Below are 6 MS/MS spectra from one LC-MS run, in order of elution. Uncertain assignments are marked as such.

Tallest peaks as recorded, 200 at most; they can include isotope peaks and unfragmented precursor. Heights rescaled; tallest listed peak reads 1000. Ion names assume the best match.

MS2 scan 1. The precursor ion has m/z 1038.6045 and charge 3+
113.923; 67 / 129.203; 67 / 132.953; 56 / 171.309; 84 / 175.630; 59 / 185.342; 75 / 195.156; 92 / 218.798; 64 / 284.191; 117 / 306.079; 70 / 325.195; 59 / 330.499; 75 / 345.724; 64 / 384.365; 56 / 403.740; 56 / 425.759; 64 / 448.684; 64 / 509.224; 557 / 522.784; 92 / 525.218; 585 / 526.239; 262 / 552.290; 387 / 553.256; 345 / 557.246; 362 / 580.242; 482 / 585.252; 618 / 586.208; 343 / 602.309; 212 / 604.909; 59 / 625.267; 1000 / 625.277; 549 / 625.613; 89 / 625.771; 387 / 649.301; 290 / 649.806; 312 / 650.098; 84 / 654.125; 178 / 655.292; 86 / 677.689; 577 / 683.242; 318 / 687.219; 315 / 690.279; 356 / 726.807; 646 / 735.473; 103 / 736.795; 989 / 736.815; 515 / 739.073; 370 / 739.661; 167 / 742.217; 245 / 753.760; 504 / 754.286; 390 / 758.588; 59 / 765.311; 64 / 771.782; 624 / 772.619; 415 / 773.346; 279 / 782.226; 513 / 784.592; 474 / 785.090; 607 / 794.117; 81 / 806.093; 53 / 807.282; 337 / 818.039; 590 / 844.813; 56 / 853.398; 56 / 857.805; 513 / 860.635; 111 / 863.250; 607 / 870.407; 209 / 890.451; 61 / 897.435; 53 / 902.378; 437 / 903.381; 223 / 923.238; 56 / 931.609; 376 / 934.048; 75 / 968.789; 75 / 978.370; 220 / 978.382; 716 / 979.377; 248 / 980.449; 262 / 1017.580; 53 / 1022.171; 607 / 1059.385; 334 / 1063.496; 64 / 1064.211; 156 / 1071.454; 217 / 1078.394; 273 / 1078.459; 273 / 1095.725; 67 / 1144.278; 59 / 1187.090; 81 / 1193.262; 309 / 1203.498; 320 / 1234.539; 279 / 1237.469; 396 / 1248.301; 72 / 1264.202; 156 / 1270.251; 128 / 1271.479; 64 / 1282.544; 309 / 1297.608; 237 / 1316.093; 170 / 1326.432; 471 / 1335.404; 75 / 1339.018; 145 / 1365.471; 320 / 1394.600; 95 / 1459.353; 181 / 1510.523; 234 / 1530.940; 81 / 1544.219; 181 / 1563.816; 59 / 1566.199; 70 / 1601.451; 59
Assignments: -
Top hit: unidentified

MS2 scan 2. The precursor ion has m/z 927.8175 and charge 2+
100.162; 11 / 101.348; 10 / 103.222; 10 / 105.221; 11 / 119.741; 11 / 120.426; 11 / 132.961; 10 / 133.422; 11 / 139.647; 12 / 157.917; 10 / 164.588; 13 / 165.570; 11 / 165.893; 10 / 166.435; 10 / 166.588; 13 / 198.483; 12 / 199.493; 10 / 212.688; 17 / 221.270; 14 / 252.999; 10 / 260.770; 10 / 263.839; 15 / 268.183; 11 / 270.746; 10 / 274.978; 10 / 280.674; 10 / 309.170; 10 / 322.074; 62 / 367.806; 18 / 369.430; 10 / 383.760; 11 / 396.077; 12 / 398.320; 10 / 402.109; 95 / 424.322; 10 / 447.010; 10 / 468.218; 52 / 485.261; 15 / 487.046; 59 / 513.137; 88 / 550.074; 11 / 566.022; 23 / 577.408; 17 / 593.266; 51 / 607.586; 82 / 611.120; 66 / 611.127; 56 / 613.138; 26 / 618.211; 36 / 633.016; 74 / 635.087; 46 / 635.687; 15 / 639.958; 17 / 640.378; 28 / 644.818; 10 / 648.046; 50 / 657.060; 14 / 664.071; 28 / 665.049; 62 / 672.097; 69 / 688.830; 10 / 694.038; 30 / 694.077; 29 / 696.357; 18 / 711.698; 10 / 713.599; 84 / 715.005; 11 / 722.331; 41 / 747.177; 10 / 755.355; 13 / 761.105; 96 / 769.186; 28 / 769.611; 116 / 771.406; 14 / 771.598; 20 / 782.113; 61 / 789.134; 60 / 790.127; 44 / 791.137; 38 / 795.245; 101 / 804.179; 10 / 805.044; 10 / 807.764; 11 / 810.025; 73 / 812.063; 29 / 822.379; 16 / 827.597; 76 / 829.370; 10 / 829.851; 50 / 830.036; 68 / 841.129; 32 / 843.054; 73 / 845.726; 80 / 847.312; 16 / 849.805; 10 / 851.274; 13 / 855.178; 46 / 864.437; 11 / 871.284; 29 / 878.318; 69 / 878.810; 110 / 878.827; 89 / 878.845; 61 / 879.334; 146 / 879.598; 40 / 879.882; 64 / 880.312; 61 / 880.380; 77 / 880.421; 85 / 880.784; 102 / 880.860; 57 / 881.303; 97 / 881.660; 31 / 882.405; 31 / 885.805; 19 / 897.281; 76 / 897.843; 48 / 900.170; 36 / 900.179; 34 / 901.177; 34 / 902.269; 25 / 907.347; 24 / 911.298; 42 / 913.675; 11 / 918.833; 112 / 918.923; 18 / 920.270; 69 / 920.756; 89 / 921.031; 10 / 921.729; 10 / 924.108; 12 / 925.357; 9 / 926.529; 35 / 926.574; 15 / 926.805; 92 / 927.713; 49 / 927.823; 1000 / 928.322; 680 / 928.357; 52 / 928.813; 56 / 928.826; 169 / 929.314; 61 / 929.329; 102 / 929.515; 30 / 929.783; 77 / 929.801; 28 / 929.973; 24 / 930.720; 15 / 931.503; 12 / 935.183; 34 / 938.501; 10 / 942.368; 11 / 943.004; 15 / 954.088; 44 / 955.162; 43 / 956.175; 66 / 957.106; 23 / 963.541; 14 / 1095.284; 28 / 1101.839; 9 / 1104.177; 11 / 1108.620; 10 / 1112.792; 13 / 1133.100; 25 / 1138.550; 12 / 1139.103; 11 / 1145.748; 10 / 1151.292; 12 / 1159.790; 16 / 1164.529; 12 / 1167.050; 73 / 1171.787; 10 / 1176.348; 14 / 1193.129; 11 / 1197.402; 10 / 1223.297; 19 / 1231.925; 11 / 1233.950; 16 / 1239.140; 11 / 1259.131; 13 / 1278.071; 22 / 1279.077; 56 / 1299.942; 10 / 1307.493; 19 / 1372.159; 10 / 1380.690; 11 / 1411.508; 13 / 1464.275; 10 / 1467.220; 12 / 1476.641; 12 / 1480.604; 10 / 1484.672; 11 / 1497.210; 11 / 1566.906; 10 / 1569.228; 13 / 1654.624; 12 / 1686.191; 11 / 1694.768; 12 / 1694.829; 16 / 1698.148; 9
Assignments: -
Top hit: unknown

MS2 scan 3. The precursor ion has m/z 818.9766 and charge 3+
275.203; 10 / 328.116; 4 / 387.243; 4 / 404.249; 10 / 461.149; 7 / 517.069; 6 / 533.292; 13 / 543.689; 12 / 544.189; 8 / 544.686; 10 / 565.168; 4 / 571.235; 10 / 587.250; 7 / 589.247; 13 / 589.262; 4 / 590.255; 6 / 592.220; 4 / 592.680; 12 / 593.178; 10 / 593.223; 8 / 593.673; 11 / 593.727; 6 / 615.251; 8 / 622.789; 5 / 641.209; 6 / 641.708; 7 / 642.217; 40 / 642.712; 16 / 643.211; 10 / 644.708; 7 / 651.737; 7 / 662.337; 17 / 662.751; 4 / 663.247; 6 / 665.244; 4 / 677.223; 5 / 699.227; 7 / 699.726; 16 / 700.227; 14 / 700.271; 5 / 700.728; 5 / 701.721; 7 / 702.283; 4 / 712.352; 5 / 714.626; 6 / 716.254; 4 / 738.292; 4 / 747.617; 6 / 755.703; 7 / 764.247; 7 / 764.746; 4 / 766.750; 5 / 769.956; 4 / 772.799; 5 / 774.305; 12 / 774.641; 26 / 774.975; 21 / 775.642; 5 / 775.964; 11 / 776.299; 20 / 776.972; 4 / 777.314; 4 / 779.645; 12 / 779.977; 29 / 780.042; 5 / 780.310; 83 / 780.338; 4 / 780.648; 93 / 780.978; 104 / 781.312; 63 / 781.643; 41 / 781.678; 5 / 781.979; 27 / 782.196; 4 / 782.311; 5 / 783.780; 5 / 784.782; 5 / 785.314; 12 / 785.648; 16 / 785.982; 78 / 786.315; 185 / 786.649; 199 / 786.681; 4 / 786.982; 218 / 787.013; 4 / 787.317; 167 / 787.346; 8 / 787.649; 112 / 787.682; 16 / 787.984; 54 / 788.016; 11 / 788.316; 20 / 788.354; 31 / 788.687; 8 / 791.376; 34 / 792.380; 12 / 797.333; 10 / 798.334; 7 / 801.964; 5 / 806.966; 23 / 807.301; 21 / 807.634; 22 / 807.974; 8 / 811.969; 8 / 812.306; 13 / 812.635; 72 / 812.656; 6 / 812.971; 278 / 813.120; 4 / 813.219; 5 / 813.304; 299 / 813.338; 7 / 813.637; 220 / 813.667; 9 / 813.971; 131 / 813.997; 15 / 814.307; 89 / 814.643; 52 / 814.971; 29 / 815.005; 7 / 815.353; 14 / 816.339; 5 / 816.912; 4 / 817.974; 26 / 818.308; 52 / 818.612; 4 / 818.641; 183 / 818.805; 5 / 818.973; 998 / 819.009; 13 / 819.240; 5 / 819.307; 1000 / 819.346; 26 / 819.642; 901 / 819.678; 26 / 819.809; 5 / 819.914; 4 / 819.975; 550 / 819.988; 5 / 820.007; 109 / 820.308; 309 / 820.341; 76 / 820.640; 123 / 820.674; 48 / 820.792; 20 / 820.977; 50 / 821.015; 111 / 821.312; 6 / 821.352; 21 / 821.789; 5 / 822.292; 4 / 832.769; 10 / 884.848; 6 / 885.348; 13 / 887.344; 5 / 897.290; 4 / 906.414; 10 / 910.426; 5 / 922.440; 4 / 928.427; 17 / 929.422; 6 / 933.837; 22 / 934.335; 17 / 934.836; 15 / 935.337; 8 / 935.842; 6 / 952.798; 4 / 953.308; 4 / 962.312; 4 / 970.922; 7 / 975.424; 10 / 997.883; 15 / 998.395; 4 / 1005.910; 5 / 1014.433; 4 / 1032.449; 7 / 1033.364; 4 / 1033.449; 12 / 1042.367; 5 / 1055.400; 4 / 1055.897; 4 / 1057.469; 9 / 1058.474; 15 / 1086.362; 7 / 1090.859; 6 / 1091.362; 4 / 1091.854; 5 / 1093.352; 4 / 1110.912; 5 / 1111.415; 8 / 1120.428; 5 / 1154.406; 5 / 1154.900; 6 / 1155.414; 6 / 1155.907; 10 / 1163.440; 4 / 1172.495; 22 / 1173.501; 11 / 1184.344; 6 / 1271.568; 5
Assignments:
y(10): 1172.50
y(14) 2+: 784.78
y(20) 2+: 1110.91
y(20) 2+ isotope: 1111.42
y(10) isotope: 1173.50
Top hit: SM[+15.9949]GMAS[+79.9663]LLDGGS[+79.9663]GGGDYHHHHR [speculative]; or S[+79.9663]M[+15.9949]GMASLLDGGS[+79.9663]GGGDYHHHHR [speculative]; or SMGM[+15.9949]AS[+79.9663]LLDGGS[+79.9663]GGGDYHHHHR [speculative]
The doubt is over which residue is modified.

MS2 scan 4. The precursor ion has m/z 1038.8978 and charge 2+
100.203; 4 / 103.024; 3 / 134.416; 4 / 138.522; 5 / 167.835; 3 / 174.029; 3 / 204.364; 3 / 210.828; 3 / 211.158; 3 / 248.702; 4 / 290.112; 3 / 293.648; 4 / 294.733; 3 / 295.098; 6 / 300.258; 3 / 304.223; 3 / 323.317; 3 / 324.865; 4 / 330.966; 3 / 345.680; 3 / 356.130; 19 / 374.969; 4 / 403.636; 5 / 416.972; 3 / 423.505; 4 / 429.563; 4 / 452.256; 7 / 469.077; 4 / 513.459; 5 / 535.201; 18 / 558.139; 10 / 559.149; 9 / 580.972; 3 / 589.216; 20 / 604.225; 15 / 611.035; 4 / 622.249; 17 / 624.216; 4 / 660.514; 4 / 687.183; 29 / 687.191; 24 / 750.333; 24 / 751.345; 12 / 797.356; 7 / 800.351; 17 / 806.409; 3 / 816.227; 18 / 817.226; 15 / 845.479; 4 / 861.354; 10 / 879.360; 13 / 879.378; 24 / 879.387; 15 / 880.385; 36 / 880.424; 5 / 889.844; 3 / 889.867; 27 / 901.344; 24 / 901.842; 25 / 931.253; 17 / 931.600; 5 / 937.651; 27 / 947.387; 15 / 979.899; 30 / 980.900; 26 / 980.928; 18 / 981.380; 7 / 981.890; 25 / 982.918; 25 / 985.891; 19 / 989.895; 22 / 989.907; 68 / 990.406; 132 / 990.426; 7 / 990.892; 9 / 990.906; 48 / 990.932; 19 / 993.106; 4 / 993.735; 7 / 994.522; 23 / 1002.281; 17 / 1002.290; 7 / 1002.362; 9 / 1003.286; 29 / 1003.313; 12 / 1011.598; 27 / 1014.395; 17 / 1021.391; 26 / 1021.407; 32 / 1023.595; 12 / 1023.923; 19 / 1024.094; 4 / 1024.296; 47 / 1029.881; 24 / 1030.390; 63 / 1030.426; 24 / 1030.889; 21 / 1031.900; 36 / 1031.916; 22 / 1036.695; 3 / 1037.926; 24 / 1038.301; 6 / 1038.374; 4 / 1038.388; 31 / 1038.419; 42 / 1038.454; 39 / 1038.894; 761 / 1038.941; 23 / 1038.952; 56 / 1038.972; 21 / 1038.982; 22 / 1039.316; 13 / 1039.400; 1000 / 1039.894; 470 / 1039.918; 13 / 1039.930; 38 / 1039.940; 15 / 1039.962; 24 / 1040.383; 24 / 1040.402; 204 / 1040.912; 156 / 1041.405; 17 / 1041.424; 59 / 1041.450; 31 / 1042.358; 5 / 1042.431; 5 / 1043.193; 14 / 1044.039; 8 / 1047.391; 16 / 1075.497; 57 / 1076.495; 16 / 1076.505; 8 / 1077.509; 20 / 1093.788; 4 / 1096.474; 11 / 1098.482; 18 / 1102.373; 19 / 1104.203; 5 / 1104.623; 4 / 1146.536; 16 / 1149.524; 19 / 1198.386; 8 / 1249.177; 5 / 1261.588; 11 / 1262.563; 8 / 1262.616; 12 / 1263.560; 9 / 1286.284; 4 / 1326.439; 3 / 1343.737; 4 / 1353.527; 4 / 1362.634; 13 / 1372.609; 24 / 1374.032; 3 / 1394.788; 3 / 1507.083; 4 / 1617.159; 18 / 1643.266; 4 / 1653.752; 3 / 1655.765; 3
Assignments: -
Top hit: not identified

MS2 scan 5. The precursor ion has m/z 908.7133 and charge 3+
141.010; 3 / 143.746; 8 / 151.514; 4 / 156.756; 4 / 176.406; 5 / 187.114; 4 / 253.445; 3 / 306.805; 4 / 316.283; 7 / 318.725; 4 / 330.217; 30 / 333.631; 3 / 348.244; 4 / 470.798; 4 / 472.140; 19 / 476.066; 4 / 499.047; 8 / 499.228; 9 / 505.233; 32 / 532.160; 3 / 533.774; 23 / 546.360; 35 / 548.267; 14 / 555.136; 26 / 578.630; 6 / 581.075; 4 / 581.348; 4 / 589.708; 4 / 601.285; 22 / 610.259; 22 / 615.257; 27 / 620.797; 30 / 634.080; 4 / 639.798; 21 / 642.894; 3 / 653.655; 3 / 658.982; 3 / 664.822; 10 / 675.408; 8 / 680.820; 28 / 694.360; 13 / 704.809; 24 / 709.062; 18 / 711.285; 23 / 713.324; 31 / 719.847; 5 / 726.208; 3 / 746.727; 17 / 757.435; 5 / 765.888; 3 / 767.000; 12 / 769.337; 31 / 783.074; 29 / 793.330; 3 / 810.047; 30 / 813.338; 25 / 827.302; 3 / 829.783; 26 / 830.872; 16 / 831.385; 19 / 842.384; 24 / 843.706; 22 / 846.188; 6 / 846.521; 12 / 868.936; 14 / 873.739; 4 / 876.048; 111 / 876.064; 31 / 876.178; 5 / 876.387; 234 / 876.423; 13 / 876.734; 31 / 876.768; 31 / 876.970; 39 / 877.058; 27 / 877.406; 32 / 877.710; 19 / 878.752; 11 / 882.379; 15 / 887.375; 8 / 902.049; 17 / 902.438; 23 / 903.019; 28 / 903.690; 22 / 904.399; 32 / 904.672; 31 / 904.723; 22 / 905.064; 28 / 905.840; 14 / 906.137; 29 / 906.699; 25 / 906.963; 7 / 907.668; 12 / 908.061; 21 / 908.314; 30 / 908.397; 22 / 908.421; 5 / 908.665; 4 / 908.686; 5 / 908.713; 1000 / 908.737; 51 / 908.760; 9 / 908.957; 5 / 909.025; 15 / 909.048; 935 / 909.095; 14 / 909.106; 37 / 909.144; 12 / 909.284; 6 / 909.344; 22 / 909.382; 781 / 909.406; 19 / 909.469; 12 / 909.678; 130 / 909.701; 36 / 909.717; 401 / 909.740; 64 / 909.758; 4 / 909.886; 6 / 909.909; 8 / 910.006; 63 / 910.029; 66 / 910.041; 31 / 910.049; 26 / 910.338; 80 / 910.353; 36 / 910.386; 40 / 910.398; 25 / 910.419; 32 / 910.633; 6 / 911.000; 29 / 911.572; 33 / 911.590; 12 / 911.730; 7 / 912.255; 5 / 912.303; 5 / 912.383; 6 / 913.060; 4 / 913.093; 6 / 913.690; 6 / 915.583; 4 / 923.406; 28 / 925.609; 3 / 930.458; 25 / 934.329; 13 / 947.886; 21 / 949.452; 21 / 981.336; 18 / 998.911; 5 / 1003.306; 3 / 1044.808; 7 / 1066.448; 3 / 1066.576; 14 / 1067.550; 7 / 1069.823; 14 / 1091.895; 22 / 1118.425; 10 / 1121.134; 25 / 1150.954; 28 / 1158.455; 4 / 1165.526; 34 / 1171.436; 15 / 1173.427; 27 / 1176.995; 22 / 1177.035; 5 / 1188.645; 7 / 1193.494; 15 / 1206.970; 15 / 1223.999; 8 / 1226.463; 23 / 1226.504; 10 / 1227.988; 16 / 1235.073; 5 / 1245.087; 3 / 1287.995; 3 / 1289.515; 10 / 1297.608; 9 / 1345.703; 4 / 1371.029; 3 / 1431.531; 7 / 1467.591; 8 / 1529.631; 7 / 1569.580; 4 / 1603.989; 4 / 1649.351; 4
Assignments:
y(5): 546.36
y(6) +E: 675.41
y(9) 2+ +EDF: 533.77
y(12) 2+ +EDD: 713.32
b(21) 2+: 1289.52
y(11)-H2O 2+: 639.80
y(12)-NH3 2+: 704.81
y(13)-NH3 2+: 769.34
prec-H3PO4 3+: 876.05
prec 3+: 908.71
prec-H3PO4 3+ isotope: 876.39
Top hit: NRPDY[+79.9663]VSEEEEDDEDFETAVKK [speculative]

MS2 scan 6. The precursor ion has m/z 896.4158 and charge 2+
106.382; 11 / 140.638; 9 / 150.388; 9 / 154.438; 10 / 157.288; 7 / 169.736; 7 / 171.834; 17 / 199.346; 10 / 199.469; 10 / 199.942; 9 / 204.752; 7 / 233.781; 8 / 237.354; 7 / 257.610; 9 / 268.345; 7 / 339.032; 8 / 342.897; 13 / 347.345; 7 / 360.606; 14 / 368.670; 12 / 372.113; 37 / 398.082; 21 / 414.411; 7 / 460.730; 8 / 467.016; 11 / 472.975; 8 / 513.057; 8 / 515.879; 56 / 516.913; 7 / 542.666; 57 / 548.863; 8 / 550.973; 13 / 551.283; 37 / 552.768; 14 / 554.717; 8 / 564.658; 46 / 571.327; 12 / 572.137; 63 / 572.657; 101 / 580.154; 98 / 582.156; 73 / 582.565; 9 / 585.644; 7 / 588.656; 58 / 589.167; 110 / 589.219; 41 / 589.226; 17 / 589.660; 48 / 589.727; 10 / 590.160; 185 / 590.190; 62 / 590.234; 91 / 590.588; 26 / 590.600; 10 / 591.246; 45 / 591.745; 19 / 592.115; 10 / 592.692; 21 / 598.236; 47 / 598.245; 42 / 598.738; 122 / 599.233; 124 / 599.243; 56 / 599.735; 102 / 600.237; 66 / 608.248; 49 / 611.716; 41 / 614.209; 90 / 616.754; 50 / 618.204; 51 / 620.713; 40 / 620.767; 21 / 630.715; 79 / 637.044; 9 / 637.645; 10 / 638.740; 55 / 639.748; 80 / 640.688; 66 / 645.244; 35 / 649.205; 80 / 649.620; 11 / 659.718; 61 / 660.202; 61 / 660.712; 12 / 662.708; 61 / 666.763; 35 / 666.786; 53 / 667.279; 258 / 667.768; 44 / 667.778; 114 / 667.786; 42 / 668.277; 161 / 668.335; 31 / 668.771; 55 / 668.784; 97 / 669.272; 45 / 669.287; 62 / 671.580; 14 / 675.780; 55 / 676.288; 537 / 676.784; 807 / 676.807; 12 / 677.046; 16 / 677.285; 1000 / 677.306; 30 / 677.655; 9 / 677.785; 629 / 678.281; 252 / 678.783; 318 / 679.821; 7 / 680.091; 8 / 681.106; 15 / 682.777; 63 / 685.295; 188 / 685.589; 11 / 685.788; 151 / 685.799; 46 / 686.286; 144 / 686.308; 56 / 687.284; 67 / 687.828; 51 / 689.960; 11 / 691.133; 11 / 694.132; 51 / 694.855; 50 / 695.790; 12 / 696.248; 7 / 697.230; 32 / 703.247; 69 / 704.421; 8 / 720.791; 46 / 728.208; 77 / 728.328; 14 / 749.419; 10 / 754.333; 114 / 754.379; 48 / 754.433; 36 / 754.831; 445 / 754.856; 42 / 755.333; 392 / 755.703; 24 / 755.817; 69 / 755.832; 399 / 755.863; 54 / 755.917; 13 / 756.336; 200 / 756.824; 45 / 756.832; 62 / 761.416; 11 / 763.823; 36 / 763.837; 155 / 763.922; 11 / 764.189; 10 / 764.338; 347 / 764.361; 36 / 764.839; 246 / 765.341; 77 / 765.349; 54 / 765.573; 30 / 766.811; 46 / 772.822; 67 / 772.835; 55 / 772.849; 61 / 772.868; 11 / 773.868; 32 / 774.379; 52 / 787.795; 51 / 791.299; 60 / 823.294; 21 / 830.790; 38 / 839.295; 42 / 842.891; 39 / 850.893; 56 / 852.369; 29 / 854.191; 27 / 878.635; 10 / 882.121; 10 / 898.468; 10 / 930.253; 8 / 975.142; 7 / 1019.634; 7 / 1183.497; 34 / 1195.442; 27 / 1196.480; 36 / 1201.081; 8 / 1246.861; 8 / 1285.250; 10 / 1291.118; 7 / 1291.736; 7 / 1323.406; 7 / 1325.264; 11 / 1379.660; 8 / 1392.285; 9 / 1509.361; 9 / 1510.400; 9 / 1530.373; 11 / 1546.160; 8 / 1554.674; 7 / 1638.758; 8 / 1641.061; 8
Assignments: -
Top hit: none found

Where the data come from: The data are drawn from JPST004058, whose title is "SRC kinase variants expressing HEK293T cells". The sample originates from Homo sapiens. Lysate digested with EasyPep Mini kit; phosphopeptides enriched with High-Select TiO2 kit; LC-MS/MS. Experimental condition: strain: HEK293T; material: cell lysate; extract: TiO2 phosphopeptide enrichment; genotype: GFP only (control). The sample was digested using trypsin.